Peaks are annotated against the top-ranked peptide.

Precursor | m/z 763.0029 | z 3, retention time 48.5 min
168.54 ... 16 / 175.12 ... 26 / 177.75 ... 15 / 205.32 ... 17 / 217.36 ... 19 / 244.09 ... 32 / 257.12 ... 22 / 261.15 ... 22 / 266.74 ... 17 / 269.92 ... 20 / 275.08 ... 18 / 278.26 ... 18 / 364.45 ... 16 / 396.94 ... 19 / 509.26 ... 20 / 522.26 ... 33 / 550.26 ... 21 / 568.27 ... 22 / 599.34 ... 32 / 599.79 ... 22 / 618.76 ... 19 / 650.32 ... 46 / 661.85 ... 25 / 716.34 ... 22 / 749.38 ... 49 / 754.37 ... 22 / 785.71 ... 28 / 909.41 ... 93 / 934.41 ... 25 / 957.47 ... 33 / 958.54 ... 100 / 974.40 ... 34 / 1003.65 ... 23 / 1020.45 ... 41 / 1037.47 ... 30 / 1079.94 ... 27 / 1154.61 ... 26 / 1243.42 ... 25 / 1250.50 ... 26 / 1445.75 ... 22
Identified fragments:
| m/z | ion |
|---|---|
| 244.09 | b2 |
| 261.15 | y2 |
| 522.26 | y4 |
| 650.32 | y5 |
| 749.38 | y6 |
| 909.41 | y7 |
| 974.40 | b8 |
| 1020.45 | y8-17 |
| 1037.47 | y8 |
| 1079.94 | y17^2 |
| 1250.50 | b10 |
Candidate: [Carbamidomethyl]-ADETKDEQFEQC[Carbamidomethyl]VQNFNK
Confidence: unlikely
Alternatives: AD[Carbamidomethyl]ETKDEQFEQC[Carbamidomethyl]VQNFNK, unlikely
The doubt is over which residue is modified.

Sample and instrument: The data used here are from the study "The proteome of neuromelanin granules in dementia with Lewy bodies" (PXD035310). Species of origin: Homo sapiens. Digested with trypsin. Acquired on Orbitrap Fusion Lumos with HCD.